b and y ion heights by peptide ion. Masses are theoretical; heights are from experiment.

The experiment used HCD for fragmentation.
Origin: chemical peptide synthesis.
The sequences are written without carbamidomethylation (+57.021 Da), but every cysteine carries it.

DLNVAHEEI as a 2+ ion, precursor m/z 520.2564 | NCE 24
    132.102=25 (y1+)
    229.118=52 (b2+)
    343.161=42 (b3+)
    390.187=3 (y3+)
    406.201=8 (y7++)
    442.230=12 (b4+)
    454.709=8 (b8++)
    462.743=5 (y8++)
    513.267=2 (b5+)
    527.246=15 (y4+)
    598.283=58 (y5+)
    650.326=3 (b6+)
    697.352=34 (y6+)
    779.368=5 (b7+)
    811.394=100 (y7+)
    908.411=34 (b8+)

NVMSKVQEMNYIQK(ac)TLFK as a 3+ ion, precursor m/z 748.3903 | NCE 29
    147.113=25 (y1+)
    214.119=69 (b2+)
    294.181=30 (y2+)
    345.159=7 (b3+)
    403.742=4 (y6++)
    407.265=15 (y3+)
    458.731=4 (b8++)
    460.284=13 (y7++)
    508.313=21 (y4+)
    541.816=4 (y8++)
    659.354=5 (b6+)
    662.805=22 (b11++)
    678.419=42 (y5+)
    787.413=12 (b7+)
    806.477=100 (y6+)
    906.490=16 (y14++)
    916.456=19 (b8+)
    919.561=63 (y7+)
    950.006=16 (y15++)
    1015.526=81 (y16++)
    1047.496=6 (b9+)
    1082.625=27 (y8+)
    1161.539=13 (b10+)
    1196.667=24 (y9+)
    1324.602=5 (b11+)
    1584.809=6 (y12+)

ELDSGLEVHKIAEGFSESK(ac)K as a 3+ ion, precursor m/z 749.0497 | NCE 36
    147.113=37 (y1+)
    243.134=35 (b2+)
    317.218=80 (y2+)
    358.161=4 (b3+)
    404.250=96 (y3+)
    502.214=27 (b5+)
    533.293=24 (y4+)
    569.293=4 (y10++)
    620.325=66 (y5+)
    633.340=17 (y11++)
    701.870=34 (y12++)
    751.404=30 (y13++)
    767.393=26 (y6+)
    815.925=13 (y14++)
    824.415=80 (y7+)
    872.467=4 (y15++)
    900.978=7 (y16++)
    944.494=24 (y17++)
    953.457=44 (y8+)
    1002.008=26 (y18++)
    1024.495=100 (y9+)
    1137.579=82 (y10+)
    1265.674=53 (y11+)
    1402.733=27 (y12+)

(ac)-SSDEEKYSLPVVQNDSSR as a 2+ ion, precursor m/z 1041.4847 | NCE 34
    175.119=4 (y1+)
    217.082=1 (b2+)
    262.151=2 (y2+)
    332.109=28 (b3+)
    349.183=22 (y3+)
    461.151=24 (b4+)
    464.210=3 (y4+)
    578.253=6 (y5+)
    590.194=7 (b5+)
    706.311=13 (y6+)
    718.289=2 (b6+)
    746.891=6 (y13++)
    805.380=12 (y7+)
    811.413=1 (y14++)
    881.352=12 (b7+)
    904.448=4 (y8+)
    968.384=6 (b8+)
    1001.501=100 (y9+)
    1081.468=2 (b9+)
    1114.585=14 (y10+)
    1201.617=40 (y11+)
    1364.680=36 (y12+)
    1492.775=6 (y13+)
    1621.818=2 (y14+)

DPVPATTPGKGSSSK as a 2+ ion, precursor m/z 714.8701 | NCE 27
    213.087=9 (b2+)
    312.155=20 (b3+)
    409.208=1 (b4+)
    480.245=1 (b5+)
    559.296=100 (y12++)
    608.830=10 (y13++)
    657.357=22 (y14++)
    682.341=2 (b7+)
    747.400=9 (y8+)
    848.447=4 (y9+)
    949.495=4 (y10+)
    1020.532=3 (y11+)
    1117.585=56 (y12+)

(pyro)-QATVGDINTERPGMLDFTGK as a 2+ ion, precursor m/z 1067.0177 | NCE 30
    147.113=28 (y1+)
    204.134=76 (y2+)
    284.124=16 (b3+)
    305.182=68 (y3+)
    383.193=63 (b4+)
    440.214=17 (b5+)
    452.250=86 (y4+)
    555.241=50 (b6+)
    567.277=30 (y5+)
    668.325=7 (b7+)
    676.337=6 (y12++)
    680.361=15 (y6+)
    733.359=27 (y13++)
    789.901=100 (y14++)
    811.402=6 (y7+)
    847.414=20 (y15++)
    875.925=41 (y16++)
    883.416=6 (b9+)
    925.459=18 (y17++)
    965.476=52 (y9+)
    975.983=15 (y18++)
    1121.577=22 (y10+)
    1168.559=58 (b11+)
    1250.620=15 (y11+)
    1322.634=6 (b13+)
    1351.667=24 (y12+)
    1453.674=9 (b14+)
    1465.710=39 (y13+)
    1566.758=14 (b15+)
    1578.794=10 (y14+)
    1681.785=56 (b16+)
    1750.843=24 (y16+)
    1828.853=15 (b17+)
    1929.901=5 (b18+)